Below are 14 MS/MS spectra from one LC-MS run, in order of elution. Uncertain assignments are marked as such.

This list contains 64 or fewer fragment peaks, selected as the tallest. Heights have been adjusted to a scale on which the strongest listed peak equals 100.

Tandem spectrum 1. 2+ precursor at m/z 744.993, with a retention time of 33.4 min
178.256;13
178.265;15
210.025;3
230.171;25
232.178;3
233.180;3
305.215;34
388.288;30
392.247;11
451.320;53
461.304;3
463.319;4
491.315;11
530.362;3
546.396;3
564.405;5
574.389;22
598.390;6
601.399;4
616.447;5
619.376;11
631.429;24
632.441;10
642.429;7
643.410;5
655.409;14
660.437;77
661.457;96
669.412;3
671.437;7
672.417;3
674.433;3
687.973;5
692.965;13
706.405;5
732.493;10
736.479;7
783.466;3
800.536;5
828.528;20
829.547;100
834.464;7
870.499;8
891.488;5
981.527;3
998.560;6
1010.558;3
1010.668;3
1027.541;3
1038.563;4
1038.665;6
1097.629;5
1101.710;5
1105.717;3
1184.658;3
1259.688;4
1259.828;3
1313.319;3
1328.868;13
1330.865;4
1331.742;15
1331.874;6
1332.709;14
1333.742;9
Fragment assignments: y1 +K(+304.21) 451.32, y2 +I 564.41, y3 +P 661.46, y4 +A 732.49, y5 +P 829.55, y6(2+) +K(+304.21) 631.43, y7(2+) +L 687.97, b3 +NLK(+304.21) 660.44, b5 +PA 828.53, b7 +PI 1038.67, y2-18 546.40, b3-18 642.43, b3-17 643.41, a3 632.44, a5 800.54, a7 1010.67, precursor-17(2+) 736.48, internal K(+304.21)P 530.36, internal K(+304.21)PA 601.40, tag ion 305.22
Match: NLK(+304.21)PAPIK(+304.21) - 99%
Calculated mass: 1487.9685 Da
Backbone bonds with an ion: 7 of 7
Source protein: Pregnancy zone protein (Pzp, Q61838)
Measured neutral mass: 1487.971 Da
Order not fixed by the main ion series: none

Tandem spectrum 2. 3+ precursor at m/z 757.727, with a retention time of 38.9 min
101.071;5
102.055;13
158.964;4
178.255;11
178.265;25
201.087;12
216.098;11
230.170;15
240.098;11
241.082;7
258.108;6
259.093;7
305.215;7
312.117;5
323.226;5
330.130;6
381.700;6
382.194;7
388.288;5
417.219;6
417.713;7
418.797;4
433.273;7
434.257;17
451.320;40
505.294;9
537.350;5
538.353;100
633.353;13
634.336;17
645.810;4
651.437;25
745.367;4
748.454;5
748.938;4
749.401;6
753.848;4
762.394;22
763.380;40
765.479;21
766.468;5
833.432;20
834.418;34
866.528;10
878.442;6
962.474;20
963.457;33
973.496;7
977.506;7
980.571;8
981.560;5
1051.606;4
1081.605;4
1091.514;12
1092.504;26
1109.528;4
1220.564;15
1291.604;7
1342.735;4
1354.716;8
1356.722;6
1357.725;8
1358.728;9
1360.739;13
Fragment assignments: y1 +K(+304.21) 451.32, y2 +S 538.35, y3 +L 651.44, y4 +N 765.48, y5 +T 866.53, y6 +N 980.57, y7 +A 1051.61, b1 +(+304.21)-Q(+0.98) 434.26, b2 +A 505.29, b3 +E 634.34, b4 +E 763.38, b5 +A 834.42, b6 +E 963.46, b7 +E 1092.50, b8 +Q 1220.56, b9 +A 1291.60, y4-17 748.45, b4-18 745.37, internal AE 201.09, internal NT 216.10, internal EQ-18 240.10, internal EE-18 241.08, internal EQ 258.11, internal EE 259.09, internal AEE-18 312.12, internal AEE 330.13, Imm-Q 101.07, Imm-E 102.06, tag ion 305.22
Match: (+304.21)-Q(+0.98)AEEAEEQANTNLSK(+304.21) - 95%
Calculated mass: 2270.1523 Da
Backbone bonds with an ion: 14 of 14
Measured neutral mass: 2270.159 Da
Order not fixed by the main ion series: none

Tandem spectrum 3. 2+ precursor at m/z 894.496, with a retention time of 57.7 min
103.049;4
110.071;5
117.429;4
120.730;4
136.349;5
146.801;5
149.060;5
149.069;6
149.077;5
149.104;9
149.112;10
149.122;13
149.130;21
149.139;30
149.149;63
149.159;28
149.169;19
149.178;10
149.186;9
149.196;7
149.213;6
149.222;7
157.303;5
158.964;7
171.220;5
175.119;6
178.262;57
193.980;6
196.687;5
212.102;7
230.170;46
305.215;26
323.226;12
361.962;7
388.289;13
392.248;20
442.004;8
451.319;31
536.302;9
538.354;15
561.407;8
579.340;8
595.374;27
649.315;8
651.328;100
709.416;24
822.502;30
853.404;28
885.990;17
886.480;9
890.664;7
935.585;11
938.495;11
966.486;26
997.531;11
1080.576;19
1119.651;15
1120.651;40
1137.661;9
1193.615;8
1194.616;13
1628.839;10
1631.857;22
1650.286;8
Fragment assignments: y1 +K(+304.21) 451.32, y2 +S 538.35, y3 +G 595.37, y4 +N 709.42, y5 +L 822.50, y6 +I 935.59, y7 +W(+15.99) 1137.66, b1 +(+304.21)-S 392.25, b3 +GS 536.30, b4 +D 651.33, b5 +W(+15.99) 853.40, b6 +I 966.49, b8 +LN 1193.62, y7-18 1119.65, a6 938.50, tag ion 305.22
Match: (+304.21)-SGSDW(+15.99)ILNGSK(+304.21) - 90%
Calculated mass: 1786.9711 Da
Backbone bonds with an ion: 9 of 10
Source protein: Long-chain specific acyl-CoA dehydrogenase, mitochondrial (Acadl, P51174)
Measured neutral mass: 1786.977 Da
Order not fixed by the main ion series: G2-S3

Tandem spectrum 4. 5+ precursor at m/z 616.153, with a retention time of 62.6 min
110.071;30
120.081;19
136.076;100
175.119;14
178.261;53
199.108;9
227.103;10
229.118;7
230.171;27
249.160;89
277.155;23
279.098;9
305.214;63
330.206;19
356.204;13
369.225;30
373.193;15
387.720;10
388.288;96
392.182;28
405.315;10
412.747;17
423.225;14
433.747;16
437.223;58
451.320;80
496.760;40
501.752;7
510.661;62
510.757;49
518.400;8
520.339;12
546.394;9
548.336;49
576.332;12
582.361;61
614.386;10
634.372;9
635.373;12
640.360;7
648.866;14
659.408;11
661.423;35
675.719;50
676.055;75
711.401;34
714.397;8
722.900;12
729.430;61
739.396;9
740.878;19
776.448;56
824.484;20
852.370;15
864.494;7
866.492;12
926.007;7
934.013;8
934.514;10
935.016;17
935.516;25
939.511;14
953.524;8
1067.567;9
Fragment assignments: y1 +K(+304.21) 451.32, y2 +M 582.36, y3 +F 729.43, y4 +H 866.49, y4(2+) 433.75, y5 +S 953.52, y6 +N 1067.57, y12(3+) 675.72, b2 +LY 277.16, b3 +D 392.18, b4 +K(+304.21) 824.48, b4(2+) 412.75, y5-18 935.52, a2 249.16, internal PEK(+304.21) 659.41, internal DK(+304.21)I 661.42, internal YDK(+304.21) 711.40, internal DK(+304.21)ID 776.45, Imm-H 110.07, Imm-F 120.08, Imm-Y 136.08, tag ion 305.21, y12(3+) M+1 676.06
Match: LYDK(+304.21)IDPEK(+304.21)LSVNSHFMK(+304.21) - 99%
Calculated mass: 3075.7249 Da
Backbone bonds with an ion: 10 of 17
Source protein: Acyl carrier protein, mitochondrial (Ndufab1, Q9CR21)
Measured neutral mass: 3075.729 Da
Order not fixed by the main ion series: L1-Y2, I5-D6, P7-V12

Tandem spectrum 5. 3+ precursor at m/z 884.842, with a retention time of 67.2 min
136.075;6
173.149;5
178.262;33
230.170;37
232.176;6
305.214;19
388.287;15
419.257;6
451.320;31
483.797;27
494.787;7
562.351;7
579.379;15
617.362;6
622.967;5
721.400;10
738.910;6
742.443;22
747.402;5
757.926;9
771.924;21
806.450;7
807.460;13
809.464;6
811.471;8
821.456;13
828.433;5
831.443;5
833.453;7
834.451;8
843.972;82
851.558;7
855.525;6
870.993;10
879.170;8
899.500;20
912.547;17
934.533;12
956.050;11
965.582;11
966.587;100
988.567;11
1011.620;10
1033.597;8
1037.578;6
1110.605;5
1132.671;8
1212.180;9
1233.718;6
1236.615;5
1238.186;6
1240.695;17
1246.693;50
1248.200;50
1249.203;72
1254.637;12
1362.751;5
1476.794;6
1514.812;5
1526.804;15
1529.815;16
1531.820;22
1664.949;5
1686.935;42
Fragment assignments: y1 +K(+304.21) 451.32, y2 +Q 579.38, y3 +Y 742.44, y4 +L 855.53, y5 +G 912.55, y6 +V 1011.62, y9 +E(+21.98)TV 1362.75, y10 +N 1476.79, y10(2+) 738.91, y12 +PL 1686.94, y12(2+) 843.97, b1 +(+304.21)-N 419.26, b2 +K(+304.21) 851.56, b3 +D 966.59, b3(2+) 483.80, b7(2+) 721.40, b8(2+) +T 771.92, b9(2+) +V 821.46, b10(2+) +V 870.99, b11(2+) +G 899.50, b12(2+) +L 956.05, b13(2+) +Y 1037.58, y2-17 562.35, precursor-17(3+) 879.17, Imm-Y 136.08, tag ion 305.21
Match: (+304.21)-NK(+304.21)DPLNETVVGLYQK(+304.21) + a sodium ion in place of a proton (+21.982 Da) (site open) - 90%
Measured neutral mass: 2651.504 Da

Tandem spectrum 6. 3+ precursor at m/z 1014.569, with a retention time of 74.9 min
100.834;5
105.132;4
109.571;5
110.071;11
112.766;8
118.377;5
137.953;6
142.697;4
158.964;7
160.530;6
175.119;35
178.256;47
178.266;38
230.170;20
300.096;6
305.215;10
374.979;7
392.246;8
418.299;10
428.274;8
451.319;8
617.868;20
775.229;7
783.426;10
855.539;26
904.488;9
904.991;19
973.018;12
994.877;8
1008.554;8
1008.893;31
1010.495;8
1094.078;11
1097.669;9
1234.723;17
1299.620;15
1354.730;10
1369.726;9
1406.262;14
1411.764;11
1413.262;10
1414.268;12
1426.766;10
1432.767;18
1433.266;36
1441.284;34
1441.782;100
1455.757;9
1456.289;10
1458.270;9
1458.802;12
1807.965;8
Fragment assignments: y1 +R 175.12, y4 +TFK(+304.21) 855.54, y4(2+) 428.27, y6 +LE 1097.67, y7 +H 1234.72, y7(2+) 617.87, b1 +(+304.21)-L 418.30, b8(2+) 783.43, b10 +LE 1807.97, b10(2+) 904.49, b11(2+) +H 973.02, b13(2+) +LE 1094.08, precursor-18(3+) 1008.55, precursor-17(3+) 1008.89, Imm-H 110.07, tag ion 305.22
Match: (+304.21)-LK(+304.21)NAYEESLEHLETFK(+304.21)R, carrying a sodium ion in place of a proton (+21.982 Da) at an undetermined site - 40% or another sequence or form - 60%
Measured neutral mass: 3040.685 Da

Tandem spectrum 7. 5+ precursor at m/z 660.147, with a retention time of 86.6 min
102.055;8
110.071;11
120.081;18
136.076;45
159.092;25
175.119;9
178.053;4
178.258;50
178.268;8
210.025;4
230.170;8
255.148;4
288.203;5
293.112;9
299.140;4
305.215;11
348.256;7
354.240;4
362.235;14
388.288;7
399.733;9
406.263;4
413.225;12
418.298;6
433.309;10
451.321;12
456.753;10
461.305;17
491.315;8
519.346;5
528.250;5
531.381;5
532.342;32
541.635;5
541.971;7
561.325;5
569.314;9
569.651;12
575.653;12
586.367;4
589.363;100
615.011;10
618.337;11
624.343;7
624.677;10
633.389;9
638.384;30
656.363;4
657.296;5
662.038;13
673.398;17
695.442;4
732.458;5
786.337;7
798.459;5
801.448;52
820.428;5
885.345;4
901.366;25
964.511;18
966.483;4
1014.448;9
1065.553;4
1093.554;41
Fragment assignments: y1 +R 175.12, y3 +HT 413.23, y4 +D 528.25, y5 +E 657.30, y6 +E 786.34, y7 +N(+0.98) 901.37, y8 +I 1014.45, b1 +(+304.21)-G 362.24, b4 +IWH 798.46, b4(2+) 399.73, b5(2+) +N 456.75, b8(3+) +YDK(+304.21) 541.64, b10(3+) +TF 624.34, b11(3+) +L 662.04, Imm-E 102.06, Imm-H 110.07, Imm-F 120.08, Imm-Y 136.08, Imm-W 159.09, tag ion 305.22, b8(3+) M+1 541.97, b10(3+) M+1 624.68
Match: (+304.21)-GIWHNYDK(+304.21)TFLIWIN(+0.98)EEDHTR - 99%
Calculated mass: 3295.6911 Da
Backbone bonds with an ion: 13 of 20
Source protein: Creatine kinase S-type, mitochondrial (Ckmt2, Q6P8J7)
Measured neutral mass: 3295.699 Da
Order not fixed by the main ion series: I2-H4, Y6-K8, T9-F10, I12-W13, H19-T20

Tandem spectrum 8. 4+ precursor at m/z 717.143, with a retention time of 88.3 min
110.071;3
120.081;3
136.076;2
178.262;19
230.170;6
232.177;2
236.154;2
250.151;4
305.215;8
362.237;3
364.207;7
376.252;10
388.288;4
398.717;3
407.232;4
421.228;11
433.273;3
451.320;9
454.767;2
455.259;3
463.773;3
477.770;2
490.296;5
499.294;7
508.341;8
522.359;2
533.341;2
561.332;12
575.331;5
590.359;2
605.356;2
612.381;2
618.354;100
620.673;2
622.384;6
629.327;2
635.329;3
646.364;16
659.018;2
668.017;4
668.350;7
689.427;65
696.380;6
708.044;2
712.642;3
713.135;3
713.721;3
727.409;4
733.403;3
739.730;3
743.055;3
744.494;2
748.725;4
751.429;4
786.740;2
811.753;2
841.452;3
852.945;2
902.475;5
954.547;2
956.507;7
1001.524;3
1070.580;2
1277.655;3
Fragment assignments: nothing assigned
Match: no peptide assigned
Measured neutral mass: 2864.543 Da

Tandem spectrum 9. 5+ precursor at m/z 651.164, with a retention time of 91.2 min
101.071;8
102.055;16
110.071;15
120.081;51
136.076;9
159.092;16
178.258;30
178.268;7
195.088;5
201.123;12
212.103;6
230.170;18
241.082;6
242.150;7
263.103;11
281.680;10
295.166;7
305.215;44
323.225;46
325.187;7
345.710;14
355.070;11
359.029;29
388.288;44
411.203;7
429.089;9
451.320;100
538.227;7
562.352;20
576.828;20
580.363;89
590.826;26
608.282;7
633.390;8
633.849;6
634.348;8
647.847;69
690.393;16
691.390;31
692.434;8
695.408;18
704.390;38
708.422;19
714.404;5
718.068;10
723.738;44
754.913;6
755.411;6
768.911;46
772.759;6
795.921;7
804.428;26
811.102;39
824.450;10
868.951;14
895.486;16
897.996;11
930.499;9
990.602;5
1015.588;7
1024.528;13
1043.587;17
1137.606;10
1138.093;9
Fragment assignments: y1 +K(+304.21) 451.32, y2 +E 580.36, y3 +Q 708.42, y12(3+) 691.39, b5 930.50, b6 +I 1043.59, b7(2+) +H 590.83, b8(2+) +N 647.85, b9(2+) +L 704.39, b10(2+) +E 768.91, b11(2+) +A 804.43, b12(2+) +E 868.95, b13(3+) +K(+304.21) 723.74, b14(3+) +F 772.76, b15(3+) +D 811.10, y2-18 562.35, y2-18(2+) 281.68, y3-18(2+) 345.71, b11-17(2+) 795.92, a6 1015.59, internal LQ 242.15, internal FD 263.10, internal AEK(+304.21) 633.39, internal K(+304.21)FD 695.41, internal EK(+304.21)FD 824.45, Imm-Q 101.07, Imm-E 102.06, Imm-H 110.07, Imm-F 120.08, Imm-W 159.09, tag ion 305.22
Match: (+304.21)-ELWQS(-18.01)IHNLEAEK(+304.21)FDLQEK(+304.21) - 45% or (+304.21)-E(-18.01)LWQSIHNLEAEK(+304.21)FDLQEK(+304.21) - 40% or another sequence or form - 15%
Localization is not certain.
Source protein: Troponin T, cardiac muscle (Tnnt2, P50752)
Measured neutral mass: 3250.784 Da

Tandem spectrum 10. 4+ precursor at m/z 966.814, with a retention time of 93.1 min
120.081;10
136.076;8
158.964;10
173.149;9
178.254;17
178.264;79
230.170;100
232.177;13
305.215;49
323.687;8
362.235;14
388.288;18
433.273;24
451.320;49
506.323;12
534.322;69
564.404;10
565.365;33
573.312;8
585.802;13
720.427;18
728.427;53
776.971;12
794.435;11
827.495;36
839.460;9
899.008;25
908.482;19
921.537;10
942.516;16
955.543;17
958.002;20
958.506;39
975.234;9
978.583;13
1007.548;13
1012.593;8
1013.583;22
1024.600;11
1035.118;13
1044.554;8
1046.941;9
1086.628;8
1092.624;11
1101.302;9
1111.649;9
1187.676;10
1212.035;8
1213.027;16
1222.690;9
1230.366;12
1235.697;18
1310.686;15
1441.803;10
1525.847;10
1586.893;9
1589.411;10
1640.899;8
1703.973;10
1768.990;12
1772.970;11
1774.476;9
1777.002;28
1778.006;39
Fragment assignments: y1 +K(+304.21) 451.32, y2 +N 565.37, y3 +Y 728.43, y4 +V 827.50, y5 +D 942.52, y9 1310.69, y11(2+) +VK(+304.21) 921.54, b1 +(+304.21)-G 362.24, b2 +A 433.27, b3 +T 534.32, b5 +PY 794.44, b7 +GG 908.48, b8 +V 1007.55, b9(2+) +K(+304.21) 720.43, b10(2+) +L 776.97, b12(2+) +ED 899.01, b13(2+) +L 955.54, a3 506.32, Imm-Y 136.08, tag ion 305.22
Match: (+304.21)-GATPYGGVK(+304.21)LEDLIVK(+304.21)D(-18.01)GLTDVYNK(+304.21) - 50% or (+304.21)-GATPYGGVK(+304.21)LEDLIVK(+304.21)DGLT(-18.01)DVYNK(+304.21) - 35% or another sequence or form - 15%
Localization is not certain.
Source protein: Acetyl-CoA acetyltransferase, mitochondrial (Acat1, Q8QZT1)
Measured neutral mass: 3863.227 Da

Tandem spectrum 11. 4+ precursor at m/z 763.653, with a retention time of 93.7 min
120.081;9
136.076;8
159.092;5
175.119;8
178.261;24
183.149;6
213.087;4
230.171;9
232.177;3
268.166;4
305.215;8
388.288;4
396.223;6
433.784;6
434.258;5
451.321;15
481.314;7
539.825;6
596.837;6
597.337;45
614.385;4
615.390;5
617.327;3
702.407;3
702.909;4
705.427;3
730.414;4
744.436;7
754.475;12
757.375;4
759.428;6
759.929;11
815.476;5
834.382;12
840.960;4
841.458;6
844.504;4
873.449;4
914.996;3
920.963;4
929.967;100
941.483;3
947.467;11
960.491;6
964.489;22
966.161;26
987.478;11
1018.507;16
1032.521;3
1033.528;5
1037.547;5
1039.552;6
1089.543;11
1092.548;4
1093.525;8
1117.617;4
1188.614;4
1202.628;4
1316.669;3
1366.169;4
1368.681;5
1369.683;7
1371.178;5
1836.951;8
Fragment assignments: nothing assigned
Match: no reliable match
Measured neutral mass: 3050.583 Da

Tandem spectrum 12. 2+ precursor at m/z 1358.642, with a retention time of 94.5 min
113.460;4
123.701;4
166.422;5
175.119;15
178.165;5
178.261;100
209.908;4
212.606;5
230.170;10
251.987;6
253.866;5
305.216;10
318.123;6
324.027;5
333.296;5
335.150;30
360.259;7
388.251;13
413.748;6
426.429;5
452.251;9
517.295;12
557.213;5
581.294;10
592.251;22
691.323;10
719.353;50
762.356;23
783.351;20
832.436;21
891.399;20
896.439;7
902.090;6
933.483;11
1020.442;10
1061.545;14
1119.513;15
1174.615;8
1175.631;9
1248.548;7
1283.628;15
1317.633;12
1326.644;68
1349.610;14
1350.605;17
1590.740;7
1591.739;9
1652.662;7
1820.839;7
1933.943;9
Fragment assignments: y1 +R 175.12, y2 +C(+57.02) 335.15, y4 +QE 592.25, y5 +V 691.32, y6 +A 762.36, y7 +E 891.40, y8 +E 1020.44, y9 +V 1119.51, y10 +E 1248.55, y11 +T 1349.61, y13 +LQ(+0.98) 1591.74, y15 +TQ 1820.84, y16 +L 1933.94, b1 +(+304.21)-M(+15.99) 452.25, b2 +E 581.29, b4 +SD 783.35, b5 +L 896.44, y2-17 318.12, b2-64 517.30, b4-64 719.35, b5-64 832.44, b6-64 933.48, b7-64 1061.55, precursor-64(2+) 1326.64, tag ion 305.22, y11 M+1 1350.61
Match: (+304.21)-M(+15.99)ESDLTQLQ(+0.98)TEVEEAVQEC(+57.02)R - 40% or (+304.21)-M(+15.99)ESDLTQ(+0.98)LQTEVEEAVQEC(+57.02)R - 35% or (+304.21)-M(+15.99)ESDLTQLQTEVEEAVQEC(+57.02)R selected as M+1 - 20%
Source protein: Myosin-6 (Myh6, Q02566)
Measured neutral mass: 2715.269 Da

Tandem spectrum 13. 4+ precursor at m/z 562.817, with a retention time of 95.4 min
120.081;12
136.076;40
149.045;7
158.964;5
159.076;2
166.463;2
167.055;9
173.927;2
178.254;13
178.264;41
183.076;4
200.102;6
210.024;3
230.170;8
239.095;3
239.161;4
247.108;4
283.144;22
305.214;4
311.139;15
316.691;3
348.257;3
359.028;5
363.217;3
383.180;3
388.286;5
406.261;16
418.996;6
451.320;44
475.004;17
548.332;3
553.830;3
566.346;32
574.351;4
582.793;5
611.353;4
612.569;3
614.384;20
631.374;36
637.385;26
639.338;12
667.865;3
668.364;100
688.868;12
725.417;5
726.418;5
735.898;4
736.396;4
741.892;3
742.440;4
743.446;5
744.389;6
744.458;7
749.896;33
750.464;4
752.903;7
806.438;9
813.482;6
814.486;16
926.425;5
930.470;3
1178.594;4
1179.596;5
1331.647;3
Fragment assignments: y1 +K(+304.21) 451.32, y2 +D 566.35, y3 +A 637.39, y4 +L 750.46, y7(2+) +ND(+21.98)Y 582.79, y8(2+) +L 639.34, y9(2+) +V 688.87, y10(2+) +Q 752.90, b1 +(+304.21)-T 406.26, b3 +PA 574.35, b4 +G 631.37, b5 +L 744.46, y2-18 548.33, y10-17(2+) 744.39, Imm-Y 136.08, tag ion 305.21
Match: (+304.21)-TPAGLQVLNDYLADK(+304.21) plus a sodium ion in place of a proton (+21.982 Da), site not determined - 90%
Measured neutral mass: 2247.239 Da

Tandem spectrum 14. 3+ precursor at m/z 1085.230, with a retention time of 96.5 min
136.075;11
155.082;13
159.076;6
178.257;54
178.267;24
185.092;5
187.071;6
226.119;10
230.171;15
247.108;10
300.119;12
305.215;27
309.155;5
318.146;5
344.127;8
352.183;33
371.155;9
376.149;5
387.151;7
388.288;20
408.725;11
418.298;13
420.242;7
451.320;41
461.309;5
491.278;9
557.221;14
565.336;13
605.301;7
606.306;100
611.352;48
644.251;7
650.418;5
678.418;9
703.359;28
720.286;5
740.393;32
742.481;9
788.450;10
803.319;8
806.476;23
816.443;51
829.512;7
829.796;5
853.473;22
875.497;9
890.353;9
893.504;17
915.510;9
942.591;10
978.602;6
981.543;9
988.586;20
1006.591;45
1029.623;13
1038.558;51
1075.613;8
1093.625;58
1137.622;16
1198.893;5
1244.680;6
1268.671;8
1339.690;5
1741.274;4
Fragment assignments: y1 +K(+304.21) 451.32, y2 +C(+57.02) 611.35, y3 +E 740.39, y4 +L 853.47, y5 +Q 981.54, y6 +G 1038.56, y7 +V 1137.62, y8 +M 1268.67, y9 +A 1339.69, b1 +(+304.21)-L 418.30, b2 +M(+15.99) 565.34, b3 +L 678.42, b4 +Q 806.48, b5 +S 893.50, b6 +I 1006.59, b7 +S 1093.63, b4-64 742.48, b5-64 829.51, b5-18 875.50, b6-64 942.59, b6-18 988.59, b7-64 1029.62, b7-18 1075.61, a3 650.42, a6 978.60, internal DA-28 159.08, internal SP 185.09, internal DA 187.07, internal PSD 300.12, internal PSDA 371.16, internal SPSD 387.15, internal PSDAGE 557.22, Imm-Y 136.08, tag ion 305.22
Match: (+304.21)-LM(+15.99)LQSISPSDAGEYTAMVGQLEC(+57.02)K(+304.21) selected as M+1 - 90%
Calculated mass: 3251.6373 Da
Backbone bonds with an ion: 16 of 23
Source protein: Titin (Ttn, A2ASS6)
Measured neutral mass: 3252.668 Da (M+1 peak)
Order not fixed by the main ion series: P8-T15

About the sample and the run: Sample from Mus musculus. Recorded for this sample: material: heart. Protein digestion was performed with trypsin. MS2 spectra: HCD, acquired on Orbitrap Fusion Lumos.